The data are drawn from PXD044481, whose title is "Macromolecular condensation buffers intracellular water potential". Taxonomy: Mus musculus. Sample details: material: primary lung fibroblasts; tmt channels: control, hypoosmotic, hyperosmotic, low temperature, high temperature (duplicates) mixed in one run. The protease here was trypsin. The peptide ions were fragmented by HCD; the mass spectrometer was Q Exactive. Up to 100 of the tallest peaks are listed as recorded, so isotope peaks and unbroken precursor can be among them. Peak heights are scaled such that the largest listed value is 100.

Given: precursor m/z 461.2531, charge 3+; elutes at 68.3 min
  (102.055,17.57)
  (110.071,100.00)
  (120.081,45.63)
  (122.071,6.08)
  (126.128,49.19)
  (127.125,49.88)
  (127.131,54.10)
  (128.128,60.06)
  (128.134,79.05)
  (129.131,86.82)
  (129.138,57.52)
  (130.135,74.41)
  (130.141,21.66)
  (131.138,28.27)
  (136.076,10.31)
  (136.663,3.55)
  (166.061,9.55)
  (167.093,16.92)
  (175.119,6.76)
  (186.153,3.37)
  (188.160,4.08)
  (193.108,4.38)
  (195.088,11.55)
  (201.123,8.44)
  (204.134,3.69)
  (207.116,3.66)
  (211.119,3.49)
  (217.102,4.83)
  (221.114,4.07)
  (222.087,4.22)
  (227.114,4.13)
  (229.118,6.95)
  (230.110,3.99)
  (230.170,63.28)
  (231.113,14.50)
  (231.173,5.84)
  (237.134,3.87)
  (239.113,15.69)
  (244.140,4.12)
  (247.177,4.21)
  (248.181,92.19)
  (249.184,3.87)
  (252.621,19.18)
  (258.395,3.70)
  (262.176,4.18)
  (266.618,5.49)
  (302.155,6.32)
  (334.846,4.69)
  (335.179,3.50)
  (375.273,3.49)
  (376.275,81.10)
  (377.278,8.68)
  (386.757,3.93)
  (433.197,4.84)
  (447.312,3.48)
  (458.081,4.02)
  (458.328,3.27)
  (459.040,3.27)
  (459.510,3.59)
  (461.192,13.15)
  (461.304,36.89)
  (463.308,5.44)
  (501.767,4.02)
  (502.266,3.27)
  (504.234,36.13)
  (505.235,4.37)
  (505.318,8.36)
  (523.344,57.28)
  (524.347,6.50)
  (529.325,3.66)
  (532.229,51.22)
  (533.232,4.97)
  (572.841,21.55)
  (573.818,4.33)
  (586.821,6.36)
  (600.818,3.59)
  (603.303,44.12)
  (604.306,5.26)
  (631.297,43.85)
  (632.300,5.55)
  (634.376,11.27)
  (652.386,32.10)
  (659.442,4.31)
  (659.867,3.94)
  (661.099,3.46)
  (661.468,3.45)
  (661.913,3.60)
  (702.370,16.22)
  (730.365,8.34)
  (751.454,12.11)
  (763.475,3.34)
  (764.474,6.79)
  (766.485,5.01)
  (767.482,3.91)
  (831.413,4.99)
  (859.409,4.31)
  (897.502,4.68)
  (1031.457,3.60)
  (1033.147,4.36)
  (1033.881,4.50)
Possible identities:
#1 SRGC[Carbamidomethyl]AVVEFK[TMT6plex] (99%)
PTMs: carbamidomethylation on C4 and a TMT 6/10/11-plex tag on K10 | Elemental formula: C57[13C]4H101N16[15N]O17S | Matched intensity: 66% | Backbone bonds with an ion: 6 of 9 | Protein match: Heterogeneous nuclear ribonucleoprotein M (Hnrnpm, Q9D0E1) | Residues: 110-119 | Taxon: Mus musculus | Precursor neutral mass: 1380.737 Da
Fragment ions:
| m/z | ion |
|---|---|
| 376.275 | y(1) |
| 523.344 | y(2) |
| 262.176 | y(2)²⁺ |
| 652.386 | y(3) |
| 751.454 | y(4) |
| 244.140 | b(2) |
| 532.229 | b(5) |
| 266.618 | b(5)²⁺ |
| 631.297 | b(6) |
| 730.365 | b(7) |
| 859.409 | b(8) |
| 634.376 | y(3)-H2O |
| 227.114 | b(2)-NH3 |
| 504.234 | a(5) |
| 603.303 | a(6) |
| 702.370 | a(7) |
| 831.413 | a(8) |
| 102.055 | imm E |
| 120.081 | imm F |
| 230.170 | whole tag |
| 126.128 | tag reporter |
| 127.125 | tag reporter |
| 127.131 | tag reporter |
| 128.128 | tag reporter |
| 128.134 | tag reporter |
| 129.131 | tag reporter |
| 129.138 | tag reporter |
| 130.135 | tag reporter |
| 130.141 | tag reporter |
| 131.138 | tag reporter |
| 231.173 | whole tag 13C |
| 377.278 | y(1) 13C |
| 505.235 | a(5) 13C |
| 524.347 | y(2) 13C |
| 533.232 | b(5) 13C |
| 604.306 | a(6) 13C |
| 632.300 | b(6) 13C |